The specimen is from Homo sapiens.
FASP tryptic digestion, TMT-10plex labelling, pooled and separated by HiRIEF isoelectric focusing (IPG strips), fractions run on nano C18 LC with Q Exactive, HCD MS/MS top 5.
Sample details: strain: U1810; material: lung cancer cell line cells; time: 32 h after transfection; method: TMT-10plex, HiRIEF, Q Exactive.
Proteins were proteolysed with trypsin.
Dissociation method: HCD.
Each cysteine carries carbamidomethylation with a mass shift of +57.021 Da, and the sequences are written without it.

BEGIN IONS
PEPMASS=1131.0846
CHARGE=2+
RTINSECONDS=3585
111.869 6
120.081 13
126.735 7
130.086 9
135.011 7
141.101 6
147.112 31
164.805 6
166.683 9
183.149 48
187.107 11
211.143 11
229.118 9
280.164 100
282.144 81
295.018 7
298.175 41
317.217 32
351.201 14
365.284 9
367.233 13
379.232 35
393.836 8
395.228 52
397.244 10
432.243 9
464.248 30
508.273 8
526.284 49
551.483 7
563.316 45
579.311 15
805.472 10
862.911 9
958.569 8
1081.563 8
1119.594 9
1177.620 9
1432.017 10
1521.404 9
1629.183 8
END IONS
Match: (+42.01)-AAPLSVEVEFGGGAELLFDGIK, fairly confident, 90%
PTMs: acetylation on the N-terminus; Calculated mass: 2260.1627 Da; Precursor error: -3.6 ppm; Protein's organism: Homo sapiens; Measured neutral mass: 2260.155 Da; Residues whose order the peaks leave open: A1-P3, S5-G11, G12-E15, G20-I21
Peak identities: Imm-F 120.081 | y1-NH3 130.086 | y1 147.112 | internal PL-CO 183.149 | internal SV 187.107 | internal PL 211.143 | internal VE 229.118 | internal PLS-H2O 280.164 | b3 282.144 | internal PLS 298.175 | y3 317.217 | a4 367.233 | b4 395.228 | internal PLSV 397.244 | y4 432.243 | b5-H2O 464.248 | internal PLSVE 526.284 | b6-H2O 563.316 | y5 579.311 | y7 805.472 | y11 1119.594